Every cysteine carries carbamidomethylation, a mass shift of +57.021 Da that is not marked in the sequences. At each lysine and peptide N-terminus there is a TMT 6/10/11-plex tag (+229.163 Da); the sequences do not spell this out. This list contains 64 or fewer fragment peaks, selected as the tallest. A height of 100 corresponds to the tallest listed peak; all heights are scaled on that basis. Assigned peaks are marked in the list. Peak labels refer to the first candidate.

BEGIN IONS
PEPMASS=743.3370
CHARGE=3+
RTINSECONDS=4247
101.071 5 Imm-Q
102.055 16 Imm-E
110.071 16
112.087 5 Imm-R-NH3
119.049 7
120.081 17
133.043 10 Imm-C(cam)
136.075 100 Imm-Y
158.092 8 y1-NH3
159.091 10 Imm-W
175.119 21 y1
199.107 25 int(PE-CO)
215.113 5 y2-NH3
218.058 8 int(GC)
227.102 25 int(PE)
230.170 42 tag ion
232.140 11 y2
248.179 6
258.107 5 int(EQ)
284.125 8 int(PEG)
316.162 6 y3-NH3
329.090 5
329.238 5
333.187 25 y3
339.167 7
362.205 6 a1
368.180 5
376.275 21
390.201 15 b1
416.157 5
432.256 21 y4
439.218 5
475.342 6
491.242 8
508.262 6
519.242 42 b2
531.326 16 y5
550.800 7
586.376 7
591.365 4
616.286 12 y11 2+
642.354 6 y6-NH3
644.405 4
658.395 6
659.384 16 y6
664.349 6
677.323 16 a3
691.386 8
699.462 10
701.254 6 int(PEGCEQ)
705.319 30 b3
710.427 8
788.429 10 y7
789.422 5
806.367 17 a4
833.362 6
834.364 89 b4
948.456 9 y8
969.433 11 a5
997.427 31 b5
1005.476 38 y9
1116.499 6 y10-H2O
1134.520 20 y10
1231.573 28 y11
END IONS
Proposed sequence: CEWEYPEGCEQVVTGR
Probability: 99%
Modified residues: only the fixed ones; Calculated monoisotopic mass: 2226.9877 Da; Matched intensity: 81%; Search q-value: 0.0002; Neutral mass: 2226.989 Da

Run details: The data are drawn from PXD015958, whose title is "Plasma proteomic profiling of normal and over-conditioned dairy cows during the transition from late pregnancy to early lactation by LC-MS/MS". Sampled organism(s): Bos taurus. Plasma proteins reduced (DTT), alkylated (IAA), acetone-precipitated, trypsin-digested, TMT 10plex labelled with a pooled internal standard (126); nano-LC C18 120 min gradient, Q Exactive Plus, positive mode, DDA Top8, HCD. Recorded for this sample: strain: Holstein; material: blood plasma. The peptides come from proteins digested with trypsin. Instrument: Q Exactive Plus.